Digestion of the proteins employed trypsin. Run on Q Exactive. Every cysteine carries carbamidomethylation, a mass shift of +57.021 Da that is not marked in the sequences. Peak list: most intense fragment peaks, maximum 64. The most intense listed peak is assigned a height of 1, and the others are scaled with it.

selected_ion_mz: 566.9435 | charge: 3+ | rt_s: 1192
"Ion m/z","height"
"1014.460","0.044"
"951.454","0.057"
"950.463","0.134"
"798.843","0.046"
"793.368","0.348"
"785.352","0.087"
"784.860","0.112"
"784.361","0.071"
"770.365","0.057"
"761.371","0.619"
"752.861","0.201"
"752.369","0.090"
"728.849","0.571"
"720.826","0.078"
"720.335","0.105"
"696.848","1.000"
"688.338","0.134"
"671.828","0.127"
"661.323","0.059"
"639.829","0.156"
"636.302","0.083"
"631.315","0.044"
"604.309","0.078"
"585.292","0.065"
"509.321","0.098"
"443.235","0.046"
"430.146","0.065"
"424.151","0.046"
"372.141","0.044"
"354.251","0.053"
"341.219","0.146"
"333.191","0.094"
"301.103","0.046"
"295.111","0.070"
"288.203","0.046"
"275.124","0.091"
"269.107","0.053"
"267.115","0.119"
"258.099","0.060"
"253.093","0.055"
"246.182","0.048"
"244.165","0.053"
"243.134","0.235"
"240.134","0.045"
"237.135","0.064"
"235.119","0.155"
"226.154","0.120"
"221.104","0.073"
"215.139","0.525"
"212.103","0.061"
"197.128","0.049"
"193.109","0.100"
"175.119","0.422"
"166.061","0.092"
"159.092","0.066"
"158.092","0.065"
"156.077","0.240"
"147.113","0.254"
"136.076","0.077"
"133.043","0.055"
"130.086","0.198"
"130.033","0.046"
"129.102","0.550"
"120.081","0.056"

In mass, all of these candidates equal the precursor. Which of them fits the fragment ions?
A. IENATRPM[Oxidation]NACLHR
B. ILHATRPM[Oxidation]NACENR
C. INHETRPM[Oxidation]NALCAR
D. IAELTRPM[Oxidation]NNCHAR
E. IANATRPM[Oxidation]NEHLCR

Answer: A
b and y ions that find a matching peak: 9 for A, 2 for B, 2 for C, 2 for D and 3 for E.

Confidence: 99%
Peaks accounted for: 133.043 Imm-C(cam) | 158.092 y1-NH3 | 175.119 y1 | 215.139 a2 | 243.134 b2 | 443.235 internal NATR | 585.292 y4 | 604.309 y10-CH4SO++ | 636.302 y10++ | 639.829 y11-CH4SO++ | 671.828 y11++ | 696.848 y12-CH4SO++ | 720.335 y12-NH3++ | 728.849 y12++ | 761.371 y13-CH4SO++ | 770.365 y6 | 784.361 y13-H2O++ | 784.860 y13-NH3++ | 793.368 y13++ | 950.463 y8-CH4SO | 1014.460 y8